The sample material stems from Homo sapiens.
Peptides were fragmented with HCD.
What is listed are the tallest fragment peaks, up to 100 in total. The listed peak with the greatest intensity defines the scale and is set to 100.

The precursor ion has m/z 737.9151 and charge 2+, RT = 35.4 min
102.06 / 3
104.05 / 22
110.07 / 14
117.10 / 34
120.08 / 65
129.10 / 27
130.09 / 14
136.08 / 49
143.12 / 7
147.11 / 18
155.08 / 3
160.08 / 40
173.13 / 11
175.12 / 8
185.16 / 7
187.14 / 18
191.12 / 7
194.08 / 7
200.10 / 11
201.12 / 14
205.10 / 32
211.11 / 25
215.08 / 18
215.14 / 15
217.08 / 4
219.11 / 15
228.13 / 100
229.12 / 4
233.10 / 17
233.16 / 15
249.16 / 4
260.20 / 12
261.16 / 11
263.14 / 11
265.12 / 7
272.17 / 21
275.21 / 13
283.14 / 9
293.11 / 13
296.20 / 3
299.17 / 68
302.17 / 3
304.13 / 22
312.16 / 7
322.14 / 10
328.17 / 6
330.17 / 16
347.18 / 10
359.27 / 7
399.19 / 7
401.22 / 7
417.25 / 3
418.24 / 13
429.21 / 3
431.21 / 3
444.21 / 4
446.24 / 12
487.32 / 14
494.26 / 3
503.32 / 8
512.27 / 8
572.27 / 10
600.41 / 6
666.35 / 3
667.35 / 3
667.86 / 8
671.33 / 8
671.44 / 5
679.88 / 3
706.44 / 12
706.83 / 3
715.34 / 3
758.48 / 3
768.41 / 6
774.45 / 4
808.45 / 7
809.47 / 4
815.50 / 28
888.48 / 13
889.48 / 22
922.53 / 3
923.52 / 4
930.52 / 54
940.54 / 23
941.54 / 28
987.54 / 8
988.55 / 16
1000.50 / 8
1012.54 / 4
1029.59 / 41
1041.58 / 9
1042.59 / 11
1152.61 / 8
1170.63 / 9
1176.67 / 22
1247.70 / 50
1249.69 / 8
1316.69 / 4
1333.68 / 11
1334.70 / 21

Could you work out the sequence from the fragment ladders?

The precursor ion at m/z 737.9151 carries charge 2+, so its neutral mass is 1473.816 Da.

y ladder as read from the C-terminus, with water plus a proton (19.018) as the base:
y1 147.11: +128.09 = K
y2 260.20: +113.09 = L/I
y3 359.27: +99.07 = V
y4 487.32: +128.05 = Q
y5 600.41: +113.09 = L/I
y6 671.44: +71.03 = A
y7 758.48: +87.04 = S
y8 815.50: +57.02 = G
y9 930.52: +115.02 = D
y10 1029.59: +99.07 = V
y11 1176.67: +147.08 = F
y12 1247.70: +71.03 = A
Remaining mass between the last y ion and MH+: 227.12 = a gap consistent with A + R, or L/I + N, or Q + V

b fragments, read from the N-terminus, starting with one proton (1.007):
b2 228.13: +227.12 = a gap consistent with A + R, or L/I + N, or Q + V
b3 299.17: +71.04 = A
b4 446.24: +147.07 = F

Together the steps give [227.12]AFVDGSALQVLK, with each open stretch written as its mass. Mass does not tell L from I, so L stands for either.

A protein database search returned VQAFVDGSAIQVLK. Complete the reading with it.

227.12 Da is VQ, whose residues add up to 227.127.
The peptide's calculated mass is 1473.819 Da.

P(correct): 99%
What each peak is: {"228.13": "b2", "299.17": "b3", "120.08": "immonium F", "930.52": "y9", "1247.70": "y12", "1029.59": "y10", "815.50": "y8", "129.10": "y1-H2O", "211.11": "b2-NH3", "1176.67": "y11", "147.11": "y1", "487.32": "y4", "130.09": "y1-NH3", "418.24": "a4", "260.20": "y2", "446.24": "b4", "359.27": "y3", "600.41": "y5", "671.44": "y6", "758.48": "y7", "429.21": "b4-NH3"}